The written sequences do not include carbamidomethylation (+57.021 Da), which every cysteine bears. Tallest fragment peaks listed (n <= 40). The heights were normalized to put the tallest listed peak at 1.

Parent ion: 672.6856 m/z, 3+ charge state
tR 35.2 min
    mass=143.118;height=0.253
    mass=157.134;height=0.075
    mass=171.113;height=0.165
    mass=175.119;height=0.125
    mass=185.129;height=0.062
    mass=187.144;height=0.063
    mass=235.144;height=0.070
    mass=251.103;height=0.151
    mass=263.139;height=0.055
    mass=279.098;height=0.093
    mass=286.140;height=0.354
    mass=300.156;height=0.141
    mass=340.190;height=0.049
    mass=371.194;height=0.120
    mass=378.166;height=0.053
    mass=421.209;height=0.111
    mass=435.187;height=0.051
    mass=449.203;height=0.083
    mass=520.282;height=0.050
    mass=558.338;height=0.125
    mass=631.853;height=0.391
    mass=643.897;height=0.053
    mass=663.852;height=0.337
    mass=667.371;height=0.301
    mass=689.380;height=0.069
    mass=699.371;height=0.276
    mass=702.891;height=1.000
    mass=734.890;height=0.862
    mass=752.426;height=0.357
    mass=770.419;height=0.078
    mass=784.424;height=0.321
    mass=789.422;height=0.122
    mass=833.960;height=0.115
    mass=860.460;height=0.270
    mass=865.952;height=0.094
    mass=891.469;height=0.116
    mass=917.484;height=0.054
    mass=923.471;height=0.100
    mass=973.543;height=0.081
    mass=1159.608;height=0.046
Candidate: GIDYVAAPVM[+15.9949]GRPDVAAAAR, 45%; or GLDYVAAPVM[+15.9949]GRPDVAAAAR, 45%
Observed mass: 2015.035 Da
Fragment matches, taking the likeliest candidate:
m/z 143.118: a2
m/z 171.113: b2
m/z 175.119: y1
m/z 235.144: int(YV-CO)
m/z 251.103: int(DY-CO)
m/z 263.139: int(YV)
m/z 279.098: int(DY)
m/z 286.140: b3
m/z 378.166: int(DYV)
m/z 421.209: a4
m/z 449.203: b4
m/z 558.338: y6
m/z 631.853: y13-CH4SO 2+
m/z 663.852: y13 2+
m/z 667.371: y14-CH4SO 2+
m/z 699.371: y14 2+
m/z 702.891: y15-CH4SO 2+
m/z 734.890: y15 2+
m/z 752.426: y16-CH4SO 2+
m/z 770.419: y8
m/z 784.424: y16 2+
m/z 833.960: y17-CH4SO 2+
m/z 865.952: y17 2+
m/z 891.469: y18-CH4SO 2+
m/z 923.471: y18 2+

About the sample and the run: Material from Burkholderia sp. H5.7(2011) was analysed. Enzymatic digestion was performed using trypsin. Instrument = Q Exactive.